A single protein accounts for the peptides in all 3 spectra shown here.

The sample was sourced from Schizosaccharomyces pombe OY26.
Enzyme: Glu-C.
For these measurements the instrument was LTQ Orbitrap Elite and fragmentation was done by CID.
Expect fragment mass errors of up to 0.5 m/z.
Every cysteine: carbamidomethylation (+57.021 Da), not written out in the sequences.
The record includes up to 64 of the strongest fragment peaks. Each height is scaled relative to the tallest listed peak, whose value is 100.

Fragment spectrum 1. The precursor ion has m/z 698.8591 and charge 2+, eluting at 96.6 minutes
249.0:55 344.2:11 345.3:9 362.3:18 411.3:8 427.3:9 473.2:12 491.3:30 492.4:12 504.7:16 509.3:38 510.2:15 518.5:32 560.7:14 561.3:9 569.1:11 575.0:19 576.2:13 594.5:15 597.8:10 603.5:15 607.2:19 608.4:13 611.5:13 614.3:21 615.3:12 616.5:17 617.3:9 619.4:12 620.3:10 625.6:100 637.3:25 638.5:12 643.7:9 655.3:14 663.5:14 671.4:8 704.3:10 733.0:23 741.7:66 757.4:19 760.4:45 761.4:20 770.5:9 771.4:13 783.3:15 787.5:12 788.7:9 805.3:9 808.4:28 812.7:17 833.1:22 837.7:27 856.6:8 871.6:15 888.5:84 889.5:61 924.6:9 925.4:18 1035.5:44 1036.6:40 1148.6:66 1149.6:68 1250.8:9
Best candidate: AINKDFAQFLTE
How sure: secure
Peak annotations: y2+ 249.0, y3-H2O+ 344.2, y3+ 362.3, b4+ 427.3, y4-H2O+ 491.3, y4-H2O+ 13C 492.4, y4+ 509.3, y4+ 13C 510.2, b9++ 518.5, b11++ 625.6, y5+ 637.3, y5+ 13C 638.5, y11++ 663.5, b6-H2O+ 671.4, b7+ 760.4, b7+ 13C 761.4, b8+ 888.5, b8+ 13C 889.5, b9+ 1035.5, b10+ 1148.6

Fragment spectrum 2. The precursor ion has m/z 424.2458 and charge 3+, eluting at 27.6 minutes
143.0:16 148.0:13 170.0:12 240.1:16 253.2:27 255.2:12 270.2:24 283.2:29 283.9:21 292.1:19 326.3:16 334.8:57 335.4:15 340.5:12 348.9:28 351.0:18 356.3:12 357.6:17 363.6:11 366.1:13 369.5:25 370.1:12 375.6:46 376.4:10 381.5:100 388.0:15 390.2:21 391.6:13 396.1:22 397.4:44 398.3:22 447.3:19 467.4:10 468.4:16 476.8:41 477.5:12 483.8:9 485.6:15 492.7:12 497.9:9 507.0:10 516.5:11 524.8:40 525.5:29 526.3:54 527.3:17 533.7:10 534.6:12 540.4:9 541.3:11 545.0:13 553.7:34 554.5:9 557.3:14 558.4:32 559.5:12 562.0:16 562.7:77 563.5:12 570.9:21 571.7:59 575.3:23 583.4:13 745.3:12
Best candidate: LRQKGLQKNGE
How sure: secure
Peak annotations: b2-NH3+ 253.2, b2+ 270.2, b5++ or y8+++ 292.1, y9+++ 334.8, b6++ 348.9, b10+++ 375.6, y4+ 447.3, b8++ 476.8, b9-H2O++ 524.8, b4+ 526.3, b4+ 13C 527.3, b10++ 562.7, y5+ 575.3, b5+ 583.4, y7+ 745.3

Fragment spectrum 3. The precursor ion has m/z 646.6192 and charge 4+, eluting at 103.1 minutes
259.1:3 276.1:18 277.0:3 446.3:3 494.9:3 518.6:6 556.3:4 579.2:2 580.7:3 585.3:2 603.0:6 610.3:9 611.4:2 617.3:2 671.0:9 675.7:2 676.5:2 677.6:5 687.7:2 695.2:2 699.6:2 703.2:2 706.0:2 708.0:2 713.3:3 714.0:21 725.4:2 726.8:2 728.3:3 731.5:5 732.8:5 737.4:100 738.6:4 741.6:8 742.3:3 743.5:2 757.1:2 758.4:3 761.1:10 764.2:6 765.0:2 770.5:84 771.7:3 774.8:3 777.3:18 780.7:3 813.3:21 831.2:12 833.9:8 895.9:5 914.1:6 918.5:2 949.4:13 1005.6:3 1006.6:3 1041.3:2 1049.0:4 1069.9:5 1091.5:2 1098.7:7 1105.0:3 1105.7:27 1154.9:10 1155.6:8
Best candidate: KLISIGIAKDGSGIGAALCALQAVKE
How sure: secure
Peak annotations: y2-NH3+ 259.1, y2+ 276.1, y4+ 446.3, b21+++ 671.0, b14++ 677.6, b15++ 706.0, b7+ 725.4, b23+++ 737.4, y7+ 758.4, b24+++ 770.5, b17++ 777.3, y25-H2O+++ or b25+++ 813.3, y8+ 918.5, b20++ 949.4, b21++ 1005.6, b24++ 1154.9, y11-H2O+ or a12+ 1155.6

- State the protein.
  Hexokinase-2 (hxk2, P50521).

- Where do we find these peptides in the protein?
  LRQKGLQKNGE (33-43), AINKDFAQFLTE (169-180), KLISIGIAKDGSGIGAALCALQAVKE (425-450).

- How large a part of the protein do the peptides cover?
  Together they cover 49 out of 455 residues (11%).